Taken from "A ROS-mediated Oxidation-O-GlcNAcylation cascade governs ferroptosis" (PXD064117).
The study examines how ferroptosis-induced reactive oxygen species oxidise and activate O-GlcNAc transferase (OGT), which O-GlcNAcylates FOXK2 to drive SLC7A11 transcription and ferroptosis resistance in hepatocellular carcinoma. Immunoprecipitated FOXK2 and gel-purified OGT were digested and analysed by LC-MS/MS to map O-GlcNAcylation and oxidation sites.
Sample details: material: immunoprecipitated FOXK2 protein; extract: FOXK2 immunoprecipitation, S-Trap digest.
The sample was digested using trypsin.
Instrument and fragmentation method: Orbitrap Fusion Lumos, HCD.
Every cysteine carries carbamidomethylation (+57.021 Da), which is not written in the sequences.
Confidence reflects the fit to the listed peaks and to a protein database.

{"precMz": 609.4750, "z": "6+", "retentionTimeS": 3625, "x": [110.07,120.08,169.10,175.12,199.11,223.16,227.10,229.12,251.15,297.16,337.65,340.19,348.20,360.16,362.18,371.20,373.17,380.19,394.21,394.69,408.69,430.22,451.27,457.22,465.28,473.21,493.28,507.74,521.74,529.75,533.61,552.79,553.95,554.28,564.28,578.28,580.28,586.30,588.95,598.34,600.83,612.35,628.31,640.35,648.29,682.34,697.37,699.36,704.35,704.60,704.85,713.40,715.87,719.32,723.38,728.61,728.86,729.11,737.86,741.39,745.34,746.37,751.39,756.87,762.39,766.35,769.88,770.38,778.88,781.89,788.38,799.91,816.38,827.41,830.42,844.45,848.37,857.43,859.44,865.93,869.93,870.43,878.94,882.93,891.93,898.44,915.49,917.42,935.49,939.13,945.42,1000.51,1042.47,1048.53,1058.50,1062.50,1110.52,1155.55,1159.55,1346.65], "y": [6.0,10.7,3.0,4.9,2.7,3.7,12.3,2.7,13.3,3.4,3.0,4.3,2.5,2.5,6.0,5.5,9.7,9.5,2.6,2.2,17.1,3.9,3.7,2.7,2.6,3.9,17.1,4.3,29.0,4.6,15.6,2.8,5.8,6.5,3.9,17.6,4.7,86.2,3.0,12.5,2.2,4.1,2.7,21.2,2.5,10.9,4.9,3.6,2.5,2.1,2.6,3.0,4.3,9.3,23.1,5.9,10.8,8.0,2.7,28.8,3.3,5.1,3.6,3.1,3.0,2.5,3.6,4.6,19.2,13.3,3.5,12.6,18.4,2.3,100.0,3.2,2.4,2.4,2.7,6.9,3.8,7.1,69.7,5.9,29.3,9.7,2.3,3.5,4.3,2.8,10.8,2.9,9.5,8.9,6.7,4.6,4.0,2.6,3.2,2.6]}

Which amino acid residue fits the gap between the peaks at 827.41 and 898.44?
The gap is 71.03, which matches alanine (A), residue mass 71.04.

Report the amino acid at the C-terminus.
That is arginine (R).

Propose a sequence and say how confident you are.
- HLEIFTPPGGGGHGGAAPELPPAQPRPDAGGDFYLR - 0.99

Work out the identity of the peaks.
830.42 (y15++) | 586.30 (y16+++) | 878.94 (y16++) | 891.93 (b19++) | 741.39 (b6+) | 723.38 (b6-H2O+) | 640.35 (b5+) | 778.88 (b17++) | 493.28 (b4+) | 251.15 (b2+) | 781.89 (y14++) | 598.34 (y4+) | 227.10 (internal PE) | 682.34 (y12++) | 120.08 (imm(F)) | 898.44 (y8+) | 380.19 (b3+) | 1048.53 (y19++) | 870.43 (y16-NH3++) | 554.28 (y15+++ M+1) | 362.18 (b3-H2O+) | 110.07 (imm(H)) | 882.93 (b19-H2O++) | 553.95 (y15+++) | 371.20 (b6++) | 746.37 (y13++) | 175.12 (y1+) | 770.38 (y6+) | 340.19 (internal PEL) | 612.35 (a5+) | 1110.52 (y10+) | 223.16 (a2+) | 451.27 (y3+) | 699.36 (y19+++) | 769.88 (b17-H2O++) | 297.16 (internal PAQ) | 169.10 (internal AP) | 713.40 (a6+) | 737.86 (y13-NH3++) | 199.11 (internal TP) | 394.21 (internal PPAQ) | 465.28 (a4+) | 1346.65 (y12-NH3+) | 827.41 (y7+)

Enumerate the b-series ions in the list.
b2, b3, b4, b5, b6, b17 and b19.

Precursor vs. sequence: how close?
We calculate m/z 609.4743, so the error is +1.2 ppm.